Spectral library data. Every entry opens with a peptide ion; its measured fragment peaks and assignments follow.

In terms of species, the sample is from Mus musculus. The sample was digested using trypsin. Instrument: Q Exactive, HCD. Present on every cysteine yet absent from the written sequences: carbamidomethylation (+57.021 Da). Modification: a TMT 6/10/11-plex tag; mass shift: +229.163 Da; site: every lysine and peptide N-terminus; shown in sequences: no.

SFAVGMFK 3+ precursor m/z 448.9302
103.055	4	?
104.053	28	imm. M
110.072	4	?
113.071	24	?
120.081	58	imm. F
125.108	2	?
149.023	2	?
161.074	8	int GM-28
173.150	4	?
176.160	3	?
186.153	2	?
188.160	1	?
189.069	2	int GM
206.100	1	?
222.521	2	?
230.170	31	intact tag
248.181	4	?
251.121	4	?
262.176	2	y2^2
289.207	4	a1
299.192	2	?
317.202	24	b1
331.254	2	?
332.205	1	?
343.254	1	?
359.249	2	y1-17
366.215	1	?
368.228	1	?
375.272	2	?
376.276	76	y1
386.260	1	?
418.265	1	?
434.261	1	?
436.276	17	a2
446.260	5	b2-18
463.267	2	?
463.287	2	?
464.271	59	b2
507.313	27	a3
517.297	1	b3-18
522.341	3	?
523.344	80	y2
534.305	3	?
534.325	1	?
535.308	100	b3
606.381	9	a4
634.376	25	b4
647.408	2	?
654.384	8	y3
663.402	2	a5
690.395	2	?
691.398	50	b5
711.406	17	y4
794.442	2	a6
822.438	2	b6
Certainty: confident

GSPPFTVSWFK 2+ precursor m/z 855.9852
101.071	6	?
102.055	5	?
104.053	7	?
110.072	44	?
120.081	24	imm. F
136.076	15	?
155.082	4	?
158.136	4	?
159.092	8	imm. W
169.134	4	?
173.150	6	?
175.119	17	?
176.160	6	?
186.153	9	?
188.160	7	?
197.129	4	?
212.103	6	?
229.167	4	?
230.170	100	intact tag
245.128	4	int PF
248.181	75	?
259.197	8	a1
287.192	22	b1
301.244	4	?
329.238	4	?
342.182	4	int PPF
343.254	4	?
346.229	34	a2
356.213	5	b2-18
374.224	44	b2
376.276	46	y1
386.260	5	?
409.276	8	?
425.218	5	?
441.266	5	?
443.229	7	int PPFT
499.344	4	?
514.303	5	?
523.344	27	y2
542.297	5	int PPFTV
545.325	5	?
573.320	21	?
629.329	5	int PPFTVS
669.376	20	y9^2
686.336	6	?
686.403	19	?
709.423	15	y3
715.398	10	b5
773.926	8	?
785.472	8	?
787.413	4	?
796.456	33	y4
816.446	11	b6
887.516	5	?
895.524	10	y5
914.515	17	?
984.535	5	b8-18
996.573	10	y6
1002.547	10	b8
1077.578	10	?
1240.694	10	y8
1337.745	12	y9
1553.830	8	?
1555.847	8	?
Certainty: confident

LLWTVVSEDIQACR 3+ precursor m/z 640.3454
102.056	23	imm. E
104.053	25	?
110.072	12	?
120.081	8	?
133.043	4	imm. C(cam)
158.093	9	y1-17
159.092	7	imm. W
175.119	27	y1
187.108	4	?
189.087	9	?
201.123	17	?
217.082	8	?
222.712	23	?
229.118	4	?
230.077	24	?
230.170	49	intact tag
232.075	4	?
245.077	4	?
248.181	19	?
261.091	15	?
315.259	11	a1
318.123	12	y2-17
329.145	4	?
331.218	19	?
332.109	24	int SED
335.150	11	y2
343.254	38	b1
376.276	49	?
389.160	4	y3-17
406.187	26	y3
430.287	38	?
431.177	3	int VSED
447.313	85	?
456.339	51	b2
517.219	11	y4-17
534.246	29	y4
543.371	85	?
546.382	31	?
596.398	30	?
614.425	4	a3
628.460	7	?
642.418	46	b3
647.329	44	y5
656.455	100	?
660.424	22	?
699.441	14	?
715.470	7	a4
725.455	71	b4-18
743.466	86	b4
757.441	3	?
758.424	11	?
762.357	32	y6
775.451	47	?
787.495	48	?
814.537	8	a5
824.522	22	b5-18
842.534	35	b5
888.539	16	?
891.400	15	y7
916.538	93	?
941.601	4	b6
978.432	52	y8
1029.621	13	?
1077.501	24	y9
Certainty: confident